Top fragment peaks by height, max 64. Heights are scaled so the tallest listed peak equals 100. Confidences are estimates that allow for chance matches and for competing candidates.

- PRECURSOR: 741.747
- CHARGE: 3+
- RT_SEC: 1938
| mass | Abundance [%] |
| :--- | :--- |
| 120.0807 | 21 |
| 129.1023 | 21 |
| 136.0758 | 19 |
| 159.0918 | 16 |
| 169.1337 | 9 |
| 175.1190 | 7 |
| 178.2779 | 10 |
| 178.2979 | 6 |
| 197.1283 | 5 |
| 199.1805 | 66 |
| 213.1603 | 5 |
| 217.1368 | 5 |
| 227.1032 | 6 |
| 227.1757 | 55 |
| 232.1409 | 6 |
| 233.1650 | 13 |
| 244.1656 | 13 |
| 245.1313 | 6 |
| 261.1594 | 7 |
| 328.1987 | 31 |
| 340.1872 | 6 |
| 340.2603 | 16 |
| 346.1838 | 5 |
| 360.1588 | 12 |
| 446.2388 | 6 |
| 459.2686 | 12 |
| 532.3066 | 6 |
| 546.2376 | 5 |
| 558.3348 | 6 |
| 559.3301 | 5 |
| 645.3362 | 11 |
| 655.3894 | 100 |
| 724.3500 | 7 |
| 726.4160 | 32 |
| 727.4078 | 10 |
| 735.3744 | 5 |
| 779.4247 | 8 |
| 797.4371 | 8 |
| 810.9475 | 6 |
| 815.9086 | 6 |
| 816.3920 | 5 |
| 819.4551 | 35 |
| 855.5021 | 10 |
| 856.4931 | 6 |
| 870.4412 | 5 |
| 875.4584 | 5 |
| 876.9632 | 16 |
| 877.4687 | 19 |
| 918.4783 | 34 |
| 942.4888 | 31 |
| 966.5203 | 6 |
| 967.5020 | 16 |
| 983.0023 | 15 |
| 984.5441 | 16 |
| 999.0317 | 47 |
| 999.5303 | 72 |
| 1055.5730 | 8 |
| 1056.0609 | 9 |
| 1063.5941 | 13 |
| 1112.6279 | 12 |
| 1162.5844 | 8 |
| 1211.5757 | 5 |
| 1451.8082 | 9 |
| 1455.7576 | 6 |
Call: LLLMDWPELKESIPVINGR (99%)
Formula: C102H167N25O28S; Theoretical neutral mass: 2222.2133 Da; Bond coverage: 15 of 18; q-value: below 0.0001
Peak annotations: 159.09 -> imm. W | 169.13 -> int(PV-CO) | 175.12 -> y1 | 197.13 -> int(PV) | 199.18 -> a2 | 213.16 -> int(VI) | 217.14 -> int(LM-CO) | 227.10 -> int(PE) | 227.18 -> b2 | 232.14 -> y2 | 245.13 -> int(LM) | 328.20 -> y6 2+ | 340.19 -> int(PEL) | 340.26 -> b3 | 346.18 -> y3 | 360.16 -> int(LMD) | 459.27 -> y4 | 546.24 -> int(LMDW) | 558.33 -> y5 | 655.39 -> y6 | 726.42 -> y13 2+ | 810.95 -> y14-NH3 2+ | 819.46 -> y14 2+ | 855.50 -> y8 | 876.96 -> y15 2+ | 877.47 -> y15 2+ isotope | 942.49 -> y16 2+ | 984.54 -> y9 | 999.03 -> y17 2+ | 999.53 -> y17 2+ isotope | 1055.57 -> y18 2+ | 1455.76 -> b12

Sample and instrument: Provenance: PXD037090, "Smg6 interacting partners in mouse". Sample source (organism): Mus musculus. Adult mouse testis lysate in nondenaturing buffer; IP with anti-SMG6, anti-SMG7 or rabbit IgG on Dynabeads Protein G; washed; nanoLC (C18, 30 min gradient) Orbitrap MS with HCD data-dependent acquisition. The enzyme used for digestion was trypsin. These are HCD spectra acquired on LTQ Orbitrap Elite.